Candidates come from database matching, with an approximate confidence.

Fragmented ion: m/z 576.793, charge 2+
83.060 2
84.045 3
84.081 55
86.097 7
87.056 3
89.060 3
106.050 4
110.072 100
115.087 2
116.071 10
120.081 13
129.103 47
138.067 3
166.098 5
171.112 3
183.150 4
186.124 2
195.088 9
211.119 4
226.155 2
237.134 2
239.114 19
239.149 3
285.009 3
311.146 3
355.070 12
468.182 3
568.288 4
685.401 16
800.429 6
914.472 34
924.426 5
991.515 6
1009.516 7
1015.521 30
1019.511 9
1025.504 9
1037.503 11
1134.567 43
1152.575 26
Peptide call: HTNDQARTLP
ID confidence: 99%
Lower-ranked matches: none in contention
Mods: none; Chemical formula: C47H77N17O17; Monoisotopic mass: 1151.5683 Da; Bond coverage: 6 of 9; Measured neutral mass: 1151.571 Da
Assignments:
m/z 110.072: imm(H)
m/z 914.472: y8
m/z 1015.521: y9
m/z 1152.575: precursor
m/z 239.114: b2
m/z 685.401: y6
m/z 116.071: y1
m/z 1019.511: b9-H2O
m/z 86.097: imm(L/I)
m/z 800.429: y7
m/z 924.426: b8
m/z 211.119: a2
m/z 468.182: b4
m/z 87.056: imm(N)
m/z 84.045: imm(Q-NH3)

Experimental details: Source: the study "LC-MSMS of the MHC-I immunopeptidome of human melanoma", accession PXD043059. Species of origin: Homo sapiens. Sample details: extract: MHC class I immunoprecipitated peptides. No protease digestion was performed before the peptides were measured. The spectra were recorded on orbitrap.